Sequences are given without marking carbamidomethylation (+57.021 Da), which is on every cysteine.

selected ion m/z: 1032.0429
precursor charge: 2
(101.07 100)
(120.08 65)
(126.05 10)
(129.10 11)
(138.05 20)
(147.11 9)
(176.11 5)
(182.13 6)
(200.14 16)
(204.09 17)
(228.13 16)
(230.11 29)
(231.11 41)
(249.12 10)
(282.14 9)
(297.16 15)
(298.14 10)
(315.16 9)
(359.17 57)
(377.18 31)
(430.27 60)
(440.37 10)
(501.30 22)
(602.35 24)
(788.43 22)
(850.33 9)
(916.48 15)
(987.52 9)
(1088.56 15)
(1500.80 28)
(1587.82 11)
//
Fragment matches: Q immonium 101.07 | F immonium 120.08 | y1-H2O 129.10 | y1 147.11 | QV-CO internal 200.14 | QV internal 228.13 | TQ internal 230.11 | b2-H2O 231.11 | b2 249.12 | QVS-H2O internal 297.16 | QVS internal 315.16 | b3-H2O 359.17 | b3 377.18 | y4 430.27 | y5 501.30 | y6 602.35 | y7 788.43 | y8 916.48 | y9 987.52 | y10 1088.56 | y14 1500.80 | y15 1587.82
Best candidate: FTQVSPTTLTAQWTAPSVK (99%)
Formula: C94H147N23O29
Matched intensity: 87%
Bond coverage: 12 of 18
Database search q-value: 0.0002
Observed mass: 2062.071 Da

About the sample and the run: Sample source (organism): Rattus norvegicus. Sample details: method: nanoLC-MS/MS, data-dependent acquisition, label-free. The proteins had been digested by trypsin.